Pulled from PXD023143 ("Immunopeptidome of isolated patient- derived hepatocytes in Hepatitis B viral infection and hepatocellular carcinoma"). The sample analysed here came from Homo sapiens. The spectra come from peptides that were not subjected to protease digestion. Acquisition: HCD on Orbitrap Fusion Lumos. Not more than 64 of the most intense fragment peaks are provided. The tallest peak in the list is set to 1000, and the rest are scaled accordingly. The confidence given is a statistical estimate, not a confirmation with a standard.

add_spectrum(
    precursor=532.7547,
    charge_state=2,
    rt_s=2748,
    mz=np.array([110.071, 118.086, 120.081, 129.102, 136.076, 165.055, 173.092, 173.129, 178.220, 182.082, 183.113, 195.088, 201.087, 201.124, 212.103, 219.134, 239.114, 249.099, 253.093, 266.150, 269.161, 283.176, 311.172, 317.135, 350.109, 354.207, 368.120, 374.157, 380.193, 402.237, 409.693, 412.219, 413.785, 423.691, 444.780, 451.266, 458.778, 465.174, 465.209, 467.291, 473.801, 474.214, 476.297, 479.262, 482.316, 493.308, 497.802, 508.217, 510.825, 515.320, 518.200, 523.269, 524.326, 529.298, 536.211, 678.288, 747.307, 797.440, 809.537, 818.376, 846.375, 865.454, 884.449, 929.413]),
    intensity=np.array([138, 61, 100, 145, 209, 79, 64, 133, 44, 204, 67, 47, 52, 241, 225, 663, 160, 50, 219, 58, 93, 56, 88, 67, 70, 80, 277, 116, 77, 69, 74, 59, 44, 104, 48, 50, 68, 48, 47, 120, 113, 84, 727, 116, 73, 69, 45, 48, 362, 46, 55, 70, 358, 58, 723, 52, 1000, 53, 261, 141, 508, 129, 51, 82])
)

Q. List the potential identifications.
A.
1. DHDPAPNVTV	very strong, 99%

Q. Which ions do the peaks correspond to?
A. b7+ 747.31, b5+ 536.21, y2+ 219.13, b8+ 846.38, b3+ 368.12, y2-H2O+ 201.12, int(PN) 212.10, b2+ 253.09, a8+ 818.38, immonium H 110.07, b7++ 374.16, int(PAPNV) 479.26, b8++ 423.69, int(PNV) 311.17, b9++ 474.21, b9-H2O+ 929.41, int(PAPN) 380.19, b3-H2O+ 350.11, b6++ 317.14, y1+ 118.09, int(PNVT) 412.22, int(PAP) 266.15, y5+ 529.30, b5-H2O+ 518.20, b4+ 465.17, a5+ 508.22, b9-H2O++ 465.21

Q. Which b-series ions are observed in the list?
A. b2, b3, b4, b5, b6, b7, b8 and b9.